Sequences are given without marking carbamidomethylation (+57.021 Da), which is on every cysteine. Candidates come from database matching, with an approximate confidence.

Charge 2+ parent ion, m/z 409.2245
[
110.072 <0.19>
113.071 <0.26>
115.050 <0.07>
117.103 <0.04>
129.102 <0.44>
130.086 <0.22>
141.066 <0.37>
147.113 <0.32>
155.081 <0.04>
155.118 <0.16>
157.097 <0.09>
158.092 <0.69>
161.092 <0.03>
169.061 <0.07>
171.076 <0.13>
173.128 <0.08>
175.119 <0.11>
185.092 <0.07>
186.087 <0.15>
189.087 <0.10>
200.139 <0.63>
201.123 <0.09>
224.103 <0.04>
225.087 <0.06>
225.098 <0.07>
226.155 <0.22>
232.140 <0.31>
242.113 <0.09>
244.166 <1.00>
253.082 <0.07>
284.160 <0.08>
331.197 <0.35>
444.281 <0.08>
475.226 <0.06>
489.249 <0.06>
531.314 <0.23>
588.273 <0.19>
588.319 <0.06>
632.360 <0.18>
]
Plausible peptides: {"NATSLSPK": "99%"}
Elemental formula: C34H60N10O13
Calculated monoisotopic mass: 816.4341 Da
Precursor mass error: +0.4 ppm
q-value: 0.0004
Measured neutral mass: 816.434 Da
Stretches of unproven order: N1-A2
Peak assignments: 147.113 (y1), 244.166 (y2), 331.197 (y3), 444.281 (y4), 531.314 (y5), 632.360 (y6), 186.087 (b2), 129.102 (y1-H2O), 130.086 (y1-NH3), 226.155 (y2-H2O), 169.061 (b2-NH3), 158.092 (a2), 157.097 (internal SP-CO), 161.092 (internal TS-CO), 171.076 (internal TS-H2O), 173.128 (internal SL-CO), 185.092 (internal SP), 189.087 (internal TS), 201.123 (internal SL)

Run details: Digest: trypsin. Source instrument: Q Exactive.